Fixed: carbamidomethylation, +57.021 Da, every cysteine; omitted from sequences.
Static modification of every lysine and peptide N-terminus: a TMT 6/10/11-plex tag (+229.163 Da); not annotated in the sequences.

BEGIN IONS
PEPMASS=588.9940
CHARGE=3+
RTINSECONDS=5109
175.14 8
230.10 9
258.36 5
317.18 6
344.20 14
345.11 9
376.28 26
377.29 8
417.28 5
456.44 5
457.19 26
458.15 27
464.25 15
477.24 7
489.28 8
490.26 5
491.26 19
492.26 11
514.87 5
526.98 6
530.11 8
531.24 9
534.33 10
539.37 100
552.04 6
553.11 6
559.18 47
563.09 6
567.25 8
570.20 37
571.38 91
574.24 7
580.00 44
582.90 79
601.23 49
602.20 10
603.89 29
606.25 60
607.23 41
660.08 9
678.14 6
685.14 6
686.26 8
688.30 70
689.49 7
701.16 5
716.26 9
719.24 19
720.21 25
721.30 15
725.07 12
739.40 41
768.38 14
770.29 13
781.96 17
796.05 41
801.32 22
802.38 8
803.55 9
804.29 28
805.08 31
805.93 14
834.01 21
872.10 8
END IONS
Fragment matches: {"175.14": "y1", "317.18": "b1", "417.28": "y7-H2O++", "458.15": "b6++", "530.11": "y4", "531.24": "a3", "539.37": "y9++", "559.18": "b3", "601.23": "y5", "602.20": "y5 iso1", "603.89": "y10++", "688.30": "b4", "689.49": "b4 iso1", "725.07": "y12++", "739.40": "b11++", "796.05": "b12++", "801.32": "b5", "802.38": "b5 iso1"}
Suggested sequence: SLEELLLDANQLR plus a sodium ion in place of a proton (+21.982 Da), site not determined, probability 0.90

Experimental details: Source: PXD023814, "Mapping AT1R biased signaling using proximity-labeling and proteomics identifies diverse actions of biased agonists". The analysed material came from Homo sapiens. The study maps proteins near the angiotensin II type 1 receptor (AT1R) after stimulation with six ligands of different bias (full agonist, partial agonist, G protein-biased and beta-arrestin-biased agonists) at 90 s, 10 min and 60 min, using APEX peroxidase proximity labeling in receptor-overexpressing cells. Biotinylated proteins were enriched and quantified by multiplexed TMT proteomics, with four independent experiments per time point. Recorded for this sample: material: cells (streptavidin-enriched proximity-labeled proteins); genotype: doxycycline-inducible AT1R-APEX overexpression; extract: biotin-streptavidin enrichment; method: TMT multiplexed labeling, Orbitrap. Cleaved with trypsin. Ion dissociation was performed by CID. The fragment scans are low resolution (about ±0.5 m/z).